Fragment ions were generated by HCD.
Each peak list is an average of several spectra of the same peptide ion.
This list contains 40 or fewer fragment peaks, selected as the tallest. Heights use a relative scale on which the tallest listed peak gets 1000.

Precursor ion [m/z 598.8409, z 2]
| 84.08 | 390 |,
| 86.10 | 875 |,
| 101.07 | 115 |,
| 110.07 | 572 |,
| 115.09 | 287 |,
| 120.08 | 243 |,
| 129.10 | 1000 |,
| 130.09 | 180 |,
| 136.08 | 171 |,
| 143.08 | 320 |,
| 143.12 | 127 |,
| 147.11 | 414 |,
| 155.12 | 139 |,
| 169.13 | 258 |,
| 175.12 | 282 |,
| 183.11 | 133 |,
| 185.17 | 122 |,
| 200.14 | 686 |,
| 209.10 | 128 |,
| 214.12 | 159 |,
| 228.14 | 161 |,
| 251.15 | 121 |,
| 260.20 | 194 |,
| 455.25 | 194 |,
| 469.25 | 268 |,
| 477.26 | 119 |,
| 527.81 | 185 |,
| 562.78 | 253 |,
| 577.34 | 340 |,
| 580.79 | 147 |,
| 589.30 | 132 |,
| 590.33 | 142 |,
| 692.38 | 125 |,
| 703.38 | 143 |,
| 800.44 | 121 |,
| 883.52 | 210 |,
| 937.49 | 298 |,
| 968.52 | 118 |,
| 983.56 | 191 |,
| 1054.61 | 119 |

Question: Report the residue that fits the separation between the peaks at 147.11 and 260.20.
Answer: The separation is 113.09, consistent with leucine or isoleucine (L/I) at residue mass 113.08.

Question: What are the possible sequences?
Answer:
1. [Carbamyl]-VATSLREHIK [near certain]

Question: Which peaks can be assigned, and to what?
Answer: 84.08: imm K-17, 86.10: imm L/I, 110.07: imm H, 115.09: a1, 129.10: y1-18, 130.09: y1-17, 143.08: b1, 147.11: y1, 214.12: b2, 251.15: HI internal, 260.20: y2, 469.25: b8(2+), 527.81: y9(2+), 590.33: p-17(2+), 800.44: b7, 937.49: b8, 1054.61: y9

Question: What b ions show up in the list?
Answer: b1, b2, b7 and b8.